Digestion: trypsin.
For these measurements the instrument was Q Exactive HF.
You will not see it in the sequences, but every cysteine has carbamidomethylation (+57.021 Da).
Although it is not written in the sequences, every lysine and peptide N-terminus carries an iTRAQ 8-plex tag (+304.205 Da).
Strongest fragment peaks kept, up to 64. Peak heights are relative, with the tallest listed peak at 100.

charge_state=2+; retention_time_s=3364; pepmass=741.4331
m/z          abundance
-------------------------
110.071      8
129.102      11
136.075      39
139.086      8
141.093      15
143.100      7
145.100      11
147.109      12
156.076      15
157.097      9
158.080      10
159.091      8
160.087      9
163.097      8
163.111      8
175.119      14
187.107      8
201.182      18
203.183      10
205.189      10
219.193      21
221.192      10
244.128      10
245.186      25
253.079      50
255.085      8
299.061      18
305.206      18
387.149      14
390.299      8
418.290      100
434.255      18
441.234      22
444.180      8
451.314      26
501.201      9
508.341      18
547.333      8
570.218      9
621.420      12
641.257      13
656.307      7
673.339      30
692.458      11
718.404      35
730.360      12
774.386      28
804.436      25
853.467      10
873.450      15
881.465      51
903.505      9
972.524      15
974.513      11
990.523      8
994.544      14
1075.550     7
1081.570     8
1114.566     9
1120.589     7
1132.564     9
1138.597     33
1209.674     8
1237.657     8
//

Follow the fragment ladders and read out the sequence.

The precursor sits at m/z 741.4331 with charge 2+, so the neutral mass is 1480.852 Da.

b ladder from the N-terminus, baseline proton = 1.007:
b1 434.255: +433.248 = E with the terminal +304.21
b2 547.333: +113.078 = L/I
b4 718.404: +171.071 = a gap (could be G + N, in either order)
b5 881.465: +163.061 = Y
b6 994.544: +113.079 = L/I
b7 1081.570: +87.026 = S
b8 1138.597: +57.027 = G
b9 1237.657: +99.060 = V
What is left from the last b ion to MH+ less water: 226.19 = a gap (residues unknown)

These singly charged ions give only part of the sequence: EL{171.071}YLSGV{226.19}. L = Leu or Ile.

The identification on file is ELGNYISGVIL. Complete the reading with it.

171.071 Da is GN, whose residues add up to 171.064.
226.19 Da is IL, whose residues add up to 226.168.
Total: 1480.844 Da calculated, 1480.852 Da from the precursor.

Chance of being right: 0.99
Peak assignments: {"136.08": "imm(Y)", "244.13": "int SGV", "245.19": "y2", "434.26": "b1", "547.33": "b2", "718.40": "b4", "853.47": "a5", "881.47": "b5", "994.54": "b6", "1081.57": "b7", "1120.59": "b8-H2O", "1138.60": "b8", "1209.67": "a9", "1237.66": "b9"}